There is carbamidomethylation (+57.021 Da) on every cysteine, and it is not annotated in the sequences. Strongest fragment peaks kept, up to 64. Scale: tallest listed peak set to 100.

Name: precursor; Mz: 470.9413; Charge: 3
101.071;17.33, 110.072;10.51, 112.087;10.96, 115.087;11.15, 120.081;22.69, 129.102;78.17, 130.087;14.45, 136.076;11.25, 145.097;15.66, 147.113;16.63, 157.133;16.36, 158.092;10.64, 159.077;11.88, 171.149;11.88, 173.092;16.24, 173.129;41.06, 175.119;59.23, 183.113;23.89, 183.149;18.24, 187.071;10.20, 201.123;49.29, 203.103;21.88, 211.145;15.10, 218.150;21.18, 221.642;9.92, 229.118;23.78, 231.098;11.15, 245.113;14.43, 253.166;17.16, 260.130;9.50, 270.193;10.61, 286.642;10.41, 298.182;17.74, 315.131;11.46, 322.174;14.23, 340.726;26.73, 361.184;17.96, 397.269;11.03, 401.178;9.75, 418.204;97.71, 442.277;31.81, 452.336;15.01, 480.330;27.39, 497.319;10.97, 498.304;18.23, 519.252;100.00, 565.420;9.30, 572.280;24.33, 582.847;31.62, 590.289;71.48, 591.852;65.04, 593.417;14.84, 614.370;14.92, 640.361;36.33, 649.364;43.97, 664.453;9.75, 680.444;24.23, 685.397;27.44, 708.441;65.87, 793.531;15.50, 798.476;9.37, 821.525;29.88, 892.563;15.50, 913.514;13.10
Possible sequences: {"LDLRPLLATGGER": "firm, 99%"}
PTMs: none; Calculated mass: 1409.7991 Da; Explained intensity: 63%; Cleavages seen: 10 of 12; Protein match: Helicase HerA central domain-containing protein (MXAN_1591, Q1DBY0); Precursor neutral mass: 1409.802 Da
Annotation:
175.119	y1
361.184	y3
418.204	y4
519.252	y5
260.130	y5^2
590.289	y6
913.514	y9
591.852	y11^2
649.364	y12^2
229.118	b2
498.304	b4
298.182	b5^2
708.441	b6
821.525	b7
892.563	b8
158.092	y1-NH3
401.178	y4-NH3
572.280	y6-H2O
286.642	y6-H2O^2
582.847	y11-H2O^2
640.361	y12-H2O^2
201.123	a2
680.444	a6
793.531	a7
145.097	internal-AT-CO
159.077	internal-TG
173.092	internal-AT
183.149	internal-PL-CO
187.071	internal-GE
211.145	internal-PL
270.193	internal-LR
480.330	internal-LRPL
112.087	immonium R-NH3

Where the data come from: The material is from Myxococcus xanthus DK 1622. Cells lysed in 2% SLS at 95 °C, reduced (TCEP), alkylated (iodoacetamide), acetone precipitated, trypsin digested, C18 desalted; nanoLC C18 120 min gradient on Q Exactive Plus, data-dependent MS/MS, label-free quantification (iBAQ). Experimental condition: strain: DK1622 derivative. For digestion, trypsin was used.